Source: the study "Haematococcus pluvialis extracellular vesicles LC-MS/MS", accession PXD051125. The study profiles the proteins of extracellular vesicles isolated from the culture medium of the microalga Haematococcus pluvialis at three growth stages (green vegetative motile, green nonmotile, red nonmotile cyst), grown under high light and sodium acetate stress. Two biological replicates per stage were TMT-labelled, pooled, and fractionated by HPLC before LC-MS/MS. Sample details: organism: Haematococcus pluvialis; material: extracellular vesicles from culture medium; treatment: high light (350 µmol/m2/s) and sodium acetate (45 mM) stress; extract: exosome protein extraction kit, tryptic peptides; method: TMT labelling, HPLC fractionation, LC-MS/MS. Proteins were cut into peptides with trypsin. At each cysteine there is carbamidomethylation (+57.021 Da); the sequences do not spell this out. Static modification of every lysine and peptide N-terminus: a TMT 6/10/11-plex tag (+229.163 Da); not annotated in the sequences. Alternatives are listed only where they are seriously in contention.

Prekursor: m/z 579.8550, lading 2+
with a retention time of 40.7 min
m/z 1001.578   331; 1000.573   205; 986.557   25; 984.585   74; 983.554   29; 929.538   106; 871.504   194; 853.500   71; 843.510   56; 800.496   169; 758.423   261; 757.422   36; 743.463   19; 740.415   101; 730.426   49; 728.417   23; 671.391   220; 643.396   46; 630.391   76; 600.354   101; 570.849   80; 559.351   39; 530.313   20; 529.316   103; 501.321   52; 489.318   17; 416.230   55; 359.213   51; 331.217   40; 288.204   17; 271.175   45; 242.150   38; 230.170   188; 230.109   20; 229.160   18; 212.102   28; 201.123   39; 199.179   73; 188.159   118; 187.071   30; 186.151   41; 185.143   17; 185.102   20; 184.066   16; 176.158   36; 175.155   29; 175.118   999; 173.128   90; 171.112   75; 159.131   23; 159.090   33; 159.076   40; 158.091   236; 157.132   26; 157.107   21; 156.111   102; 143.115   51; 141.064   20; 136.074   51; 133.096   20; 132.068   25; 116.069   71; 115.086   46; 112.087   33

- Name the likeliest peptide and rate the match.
  EGLAASLLR (prob. 99%)

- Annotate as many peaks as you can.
  175.118: y1 | 288.204: y2 | 559.351: y5 | 630.391: y6 | 743.463: y7 | 800.496: y8 | 359.213: b1 | 416.230: b2 | 529.316: b3 | 600.354: b4 | 671.391: b5 | 758.423: b6 | 871.504: b7 | 984.585: b8 | 157.107: y1-H2O | 158.091: y1-NH3 | 271.175: y2-NH3 | 740.415: b6-H2O | 853.500: b7-H2O | 331.217: a1 | 501.321: a3 | 643.396: a5 | 730.426: a6 | 843.510: a7 | 570.849: precursor-H2O 2+ | 141.064: internal AS-H2O | 159.076: internal AS | 171.112: internal GL | 173.128: internal SL-CO | 201.123: internal SL | 242.150: internal GLA | 112.087: imm R-NH3 | 230.170: intact tag

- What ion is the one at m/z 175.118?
  Peak at m/z 175.118, assigned y1: the last residue (R), charge 1+.

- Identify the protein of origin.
  eIF-3-epsilon (HaLaN_22809, A0A699ZYV4, Haematococcus lacustris), residues 69 to 77; the same sequence is also encoded elsewhere (other genes: 1).

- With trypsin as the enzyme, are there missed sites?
  No missed cleavages.